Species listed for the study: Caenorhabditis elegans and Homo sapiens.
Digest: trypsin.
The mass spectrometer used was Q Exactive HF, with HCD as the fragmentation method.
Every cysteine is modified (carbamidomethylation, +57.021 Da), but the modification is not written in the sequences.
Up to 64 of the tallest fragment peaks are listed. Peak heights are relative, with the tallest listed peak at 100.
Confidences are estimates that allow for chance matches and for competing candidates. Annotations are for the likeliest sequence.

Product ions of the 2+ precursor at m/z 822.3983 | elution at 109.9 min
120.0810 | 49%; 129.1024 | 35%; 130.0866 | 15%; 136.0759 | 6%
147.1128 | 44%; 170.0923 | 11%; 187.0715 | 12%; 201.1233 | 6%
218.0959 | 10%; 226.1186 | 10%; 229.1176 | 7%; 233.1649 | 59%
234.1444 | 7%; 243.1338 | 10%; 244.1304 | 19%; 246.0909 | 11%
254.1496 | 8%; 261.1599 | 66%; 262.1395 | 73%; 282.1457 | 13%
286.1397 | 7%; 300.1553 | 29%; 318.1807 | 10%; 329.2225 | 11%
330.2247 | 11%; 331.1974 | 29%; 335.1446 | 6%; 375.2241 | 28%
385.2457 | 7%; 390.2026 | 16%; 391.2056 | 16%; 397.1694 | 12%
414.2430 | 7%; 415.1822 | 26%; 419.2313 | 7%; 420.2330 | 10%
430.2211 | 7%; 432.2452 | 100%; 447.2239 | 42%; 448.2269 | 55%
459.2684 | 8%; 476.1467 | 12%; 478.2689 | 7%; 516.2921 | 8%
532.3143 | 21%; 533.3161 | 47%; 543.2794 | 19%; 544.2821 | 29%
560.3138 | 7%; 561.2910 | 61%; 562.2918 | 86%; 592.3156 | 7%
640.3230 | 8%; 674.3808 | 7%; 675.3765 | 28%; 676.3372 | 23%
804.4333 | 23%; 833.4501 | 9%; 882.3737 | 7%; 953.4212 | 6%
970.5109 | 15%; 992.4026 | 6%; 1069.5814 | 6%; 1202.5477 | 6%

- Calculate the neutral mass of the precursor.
  The expression (m/z − 1.00728) × 2 evaluates to 1642.782 Da.

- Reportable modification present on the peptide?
  None.

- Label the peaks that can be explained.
  immonium F (120.0810); y1-H2O (129.1024); y1-NH3 (130.0866); y1 (147.1128); a2 (218.0959); y2 (234.1444); b2 (246.0909); y3 (331.1974); b7-H2O++ (397.1694); b4 (476.1467); y4 (478.2689); y5 (592.3156); y8 (833.4501); b8 (882.3737); b9 (953.4212); y9 (970.5109); y10 (1069.5814)

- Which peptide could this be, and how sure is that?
  NMDDVVHAAVNFPSK
Estimated confidence: 99%
Lower-ranked matches: none in contention

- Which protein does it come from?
  GTP-binding protein cgp-1 (cgp-1, Q18905, Caenorhabditis elegans), residues 321 to 335.

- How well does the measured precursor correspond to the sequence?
  The calculated m/z is 822.3959, so the error is +2.9 ppm.